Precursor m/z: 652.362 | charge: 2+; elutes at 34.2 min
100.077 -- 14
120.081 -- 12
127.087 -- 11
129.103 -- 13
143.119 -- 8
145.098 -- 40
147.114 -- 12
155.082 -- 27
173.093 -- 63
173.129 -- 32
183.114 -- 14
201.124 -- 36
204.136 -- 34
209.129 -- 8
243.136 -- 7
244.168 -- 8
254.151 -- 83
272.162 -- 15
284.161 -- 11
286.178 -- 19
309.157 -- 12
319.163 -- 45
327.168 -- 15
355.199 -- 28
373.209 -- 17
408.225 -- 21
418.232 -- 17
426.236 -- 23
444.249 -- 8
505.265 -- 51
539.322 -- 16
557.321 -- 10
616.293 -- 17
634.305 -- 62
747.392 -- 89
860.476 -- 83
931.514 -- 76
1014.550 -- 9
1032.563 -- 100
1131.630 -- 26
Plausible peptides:
1) ATVTALIESVDGK, probability 99%
PTMs: none
Molecular formula: C56H98N14O21
Intensity explained: 90%
Cleavages seen: 11 of 12
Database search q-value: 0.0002
Observed mass: 1302.709 Da
Residues whose order the peaks leave open: A1-T2
Explained peaks: y1 at 147.114, y2 at 204.136, y3 at 319.163, y4 at 418.232, y5 at 505.265, y6 at 634.305, y7 at 747.392, y8 at 860.476, y9 at 931.514, y10 at 1032.563, y11 at 1131.630, b2 at 173.093, b3 at 272.162, b4 at 373.209, b5 at 444.249, y1-H2O at 129.103, y6-H2O at 616.293, y10-H2O at 1014.550, b2-H2O at 155.082, b3-H2O at 254.151, b4-H2O at 355.199, b5-H2O at 426.236, b6-H2O at 539.322, a2 at 145.098, a3 at 244.168, int(TV-CO) at 173.129, int(TV-H2O) at 183.114, int(TV) at 201.124, int(IE) at 243.136, int(TAL) at 286.178

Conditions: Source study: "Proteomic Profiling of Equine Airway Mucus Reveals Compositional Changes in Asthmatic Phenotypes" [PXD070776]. Species sampled: Equus caballus. The sample: material: airway mucus from bronchoalveolar lavage fluid; extract: Alcian Blue precipitated mucus pellet, FASP tryptic digest. enzyme=trypsin. Run on Q Exactive HF, fragmented with HCD.